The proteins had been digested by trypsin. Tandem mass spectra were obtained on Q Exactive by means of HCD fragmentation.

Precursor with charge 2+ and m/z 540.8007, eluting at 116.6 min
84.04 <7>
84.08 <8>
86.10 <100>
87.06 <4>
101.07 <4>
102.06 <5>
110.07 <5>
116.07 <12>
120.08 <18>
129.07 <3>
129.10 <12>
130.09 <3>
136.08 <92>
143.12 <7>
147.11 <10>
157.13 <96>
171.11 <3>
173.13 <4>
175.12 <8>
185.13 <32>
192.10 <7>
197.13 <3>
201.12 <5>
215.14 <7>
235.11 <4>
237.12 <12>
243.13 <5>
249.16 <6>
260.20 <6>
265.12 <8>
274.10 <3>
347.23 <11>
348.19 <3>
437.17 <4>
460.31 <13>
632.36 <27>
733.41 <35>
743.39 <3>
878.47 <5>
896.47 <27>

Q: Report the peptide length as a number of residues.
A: 10 amino acid residues.

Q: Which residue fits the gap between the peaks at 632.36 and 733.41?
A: Spacing 101.05 -> threonine (T), residue mass 101.05.

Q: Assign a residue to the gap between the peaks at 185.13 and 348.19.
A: The interval measures 163.06 and matches tyrosine (Y), residue mass 163.06.

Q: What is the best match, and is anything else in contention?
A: ALYTGDISLK [firm]

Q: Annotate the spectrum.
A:
mz,ion
147.11,y1
260.20,y2
347.23,y3
460.31,y4
632.36,y6
733.41,y7
896.47,y8
185.13,b2
348.19,b3
129.10,y1-H2O
130.09,y1-NH3
878.47,y8-H2O
157.13,a2
173.13,internal-IS-CO
201.12,internal-IS
237.12,internal-YT-CO
265.12,internal-YT
274.10,internal-TGD
437.17,internal-YTGD
84.08,immonium K-NH3
86.10,immonium L/I
136.08,immonium Y

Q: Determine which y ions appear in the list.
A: y1, y2, y3, y4, y6, y7 and y8.

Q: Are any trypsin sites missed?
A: Missed cleavages: none.